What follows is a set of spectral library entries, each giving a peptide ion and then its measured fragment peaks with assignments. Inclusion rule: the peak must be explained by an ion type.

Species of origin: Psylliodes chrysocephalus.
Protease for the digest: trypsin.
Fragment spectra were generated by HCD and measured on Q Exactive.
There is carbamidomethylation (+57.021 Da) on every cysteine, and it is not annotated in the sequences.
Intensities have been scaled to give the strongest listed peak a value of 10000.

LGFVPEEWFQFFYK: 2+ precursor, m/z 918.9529
129.1023 415 "y1-H2O" / 130.0863 193 "y1-NH3" / 136.0755 320 "immonium Y"
147.1127 457 "y1" / 169.1329 297 "VP-CO internal" / 171.1128 851 "b2"
177.1025 154 "GF-CO internal" / 197.1283 220 "VP internal" / 199.1075 694 "PE-CO internal"
205.0972 454 "GF internal" / 219.1490 1520 "FV-CO internal" / 227.1025 1149 "PE internal"
247.1431 218 "FV internal" / 276.1340 275 "FQ internal" / 290.1857 145 "a3"
292.1651 139 "y2-H2O" / 304.1653 624 "GFV internal" / 310.1760 904 "y2"
318.1809 10000 "b3" / 356.1447 1514 "PEE internal" / 389.2544 2852 "a4"
417.2492 671 "b4" / 423.2025 254 "FQF internal" / 457.2435 673 "y3"
462.2105 253 "WFQ internal" / 542.2229 703 "PEEW internal" / 604.3131 1083 "y4"
609.2847 211 "WFQF internal" / 689.2897 529 "PEEWF internal" / 701.8258 276 "y10-H2O++"
710.8318 2866 "y10++" / 715.3399 283 "y5-NH3" / 732.3734 914 "y5"
760.3624 315 "y11++" / 817.3515 692 "PEEWFQ internal" / 879.4395 1313 "y6"
1065.5170 1235 "y7" / 1177.5388 138 "y8-NH3" / 1194.5609 1270 "y8"
1305.5934 166 "y9-H2O" / 1323.6063 827 "y9" / 1402.6516 168 "y10-H2O"
1420.6560 8379 "y10" / 1519.7212 316 "y11"
ID confidence: firm

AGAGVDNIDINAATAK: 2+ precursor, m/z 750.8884
129.0658 1607 "b2" / 129.1022 3646 "y1-H2O" / 130.0864 450 "y1-NH3"
147.1120 1704 "y1" / 157.0967 490 "GV internal" / 186.0875 1288 "NA internal"
200.1025 1466 "b3" / 200.1397 1116 "y2-H2O" / 218.1505 1696 "y2"
228.1336 924 "NI internal" / 229.1283 1325 "a4" / 230.0763 918 "DN internal"
257.1234 6349 "b4" / 285.1538 1672 "GAGV internal" / 319.1967 2500 "y3"
328.1974 7620 "a5" / 343.1594 1517 "DNI internal" / 356.1925 2730 "b5"
358.1731 304 "NAAT internal" / 390.2344 2054 "y4" / 453.2062 552 "b6-H2O"
461.2706 1638 "y5" / 471.2184 1084 "b6" / 568.2374 1497 "b7-NH3"
575.3138 3199 "y6" / 670.3471 432 "a8" / 681.3245 545 "b8-NH3"
688.3979 2814 "y7" / 698.3487 953 "b8" / 741.8725 893 "precursor-H2O++"
742.3737 1130 "precursor-NH3++" / 803.4260 10000 "y8" / 916.5111 2911 "y9"
1030.5551 3463 "y10" / 1128.5500 525 "y11-NH3" / 1145.5797 9079 "y11"
1301.6539 555 "y13"
ID confidence: firm

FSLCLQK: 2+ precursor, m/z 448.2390
84.0813 172 "immonium K-NH3" / 86.0969 1729 "immonium L/I" / 120.0809 10000 "immonium F"
129.1022 707 "y1-H2O" / 130.0871 375 "y1-NH3" / 133.0426 302 "immonium C(cam)"
147.1128 797 "y1" / 173.1280 307 "SL-CO internal" / 201.1226 460 "SL internal"
207.1129 2913 "a2" / 217.0969 203 "b2-H2O" / 235.1081 1226 "b2"
242.1497 183 "LQ internal" / 246.1274 245 "LC-CO internal" / 257.1607 275 "y2-H2O"
258.1443 409 "y2-NH3" / 274.1209 569 "LC internal" / 275.1706 564 "y2"
330.1814 201 "b3-H2O" / 331.1874 315 "y5++" / 361.1551 245 "SLC internal"
388.2554 569 "y3" / 548.2855 1097 "y4" / 661.3701 1268 "y5"
748.4011 1368 "y6"
ID confidence: firm

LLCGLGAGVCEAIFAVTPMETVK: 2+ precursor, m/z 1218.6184
199.1806 568 "a2" / 218.0601 592 "CG internal" / 227.1752 605 "b2"
246.1806 375 "y2" / 299.1714 417 "GLGA internal" / 331.1434 2986 "LCG internal"
347.2288 1045 "y3" / 358.1421 620 "PME internal" / 361.1160 476 "CEA internal"
387.2048 1044 "b3" / 388.1625 638 "CGLG internal" / 416.2318 929 "a4"
444.2273 3340 "b4" / 476.2766 626 "y4" / 529.3178 2015 "a5"
557.3148 1093 "b5" / 558.2601 475 "PMETV internal" / 586.3419 708 "a6"
614.3360 836 "b6" / 657.3766 1117 "a7" / 667.3604 591 "b7-H2O"
685.3730 1093 "b7" / 686.3536 553 "y6-H2O" / 704.3654 10000 "y6"
714.4015 617 "a8" / 724.3804 646 "b8-H2O" / 742.3955 1016 "b8"
787.4051 655 "y7-H2O" / 805.4128 8989 "y7" / 813.4706 630 "a9"
823.4504 919 "b9-H2O" / 841.4631 1025 "b9" / 904.4882 2338 "y8"
975.5260 4084 "y9" / 1096.5204 465 "y21-H2O++" / 1105.5344 513 "y21++"
1122.5869 6064 "y10" / 1183.5645 494 "b12-H2O" / 1201.5757 1462 "b12"
1209.6066 856 "precursor-H2O++" / 1235.6698 2600 "y11" / 1306.7115 2262 "y12"
1314.6704 699 "b13" / 1435.7468 1274 "y13" / 1532.7521 380 "b15"
1578.7560 417 "y14-NH3" / 1595.7802 5244 "y14" / 1694.8484 1029 "y15"
1751.8734 4197 "y16" / 1822.9136 1573 "y17" / 1879.9390 3555 "y18"
1992.9955 371 "y19" / 2050.0208 579 "y20"
ID confidence: firm